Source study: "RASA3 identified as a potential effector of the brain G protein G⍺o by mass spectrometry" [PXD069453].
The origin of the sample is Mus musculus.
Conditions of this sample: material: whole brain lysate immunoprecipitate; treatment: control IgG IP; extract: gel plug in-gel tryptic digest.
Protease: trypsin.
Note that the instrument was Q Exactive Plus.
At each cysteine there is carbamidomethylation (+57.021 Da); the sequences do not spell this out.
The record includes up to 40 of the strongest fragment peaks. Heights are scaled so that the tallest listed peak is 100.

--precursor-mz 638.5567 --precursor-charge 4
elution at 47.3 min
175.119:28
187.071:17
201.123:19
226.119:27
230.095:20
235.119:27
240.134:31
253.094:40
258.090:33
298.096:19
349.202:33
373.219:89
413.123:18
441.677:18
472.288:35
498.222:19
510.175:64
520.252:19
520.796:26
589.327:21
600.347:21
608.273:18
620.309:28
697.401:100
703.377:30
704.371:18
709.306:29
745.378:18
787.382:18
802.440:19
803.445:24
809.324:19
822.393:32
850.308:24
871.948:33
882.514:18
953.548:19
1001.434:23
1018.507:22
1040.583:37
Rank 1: ADLPCHDPQDQPHSAGKPQVPTR (confidence 99%)
Elemental formula: C107H167N35O36S; Calculated mass: 2550.2034 Da; Intensity explained: 64%; Backbone bonds with an ion: 11 of 22; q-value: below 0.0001; Protein match: Sorbin and SH3 domain-containing protein 1 (Sorbs1, Q62417); Position in protein: 884-906; Taxon: Mus musculus
Fragment ions: y1 at 175.119; b2 at 187.071; int PQ at 226.119; int PC-CO at 230.095; int PH at 235.119; int HD at 253.094; int PC at 258.090; int CH at 298.096; y6^2 at 349.202; y3 at 373.219; int CHD at 413.123; y4 at 472.288; int PCHD at 510.175; y10^2 at 520.796; y11^2 at 589.327; y5 at 600.347; y6 at 697.401; b7 at 809.324; y16^2 at 871.948; y8 at 882.514; y9 at 953.548; y10 at 1040.583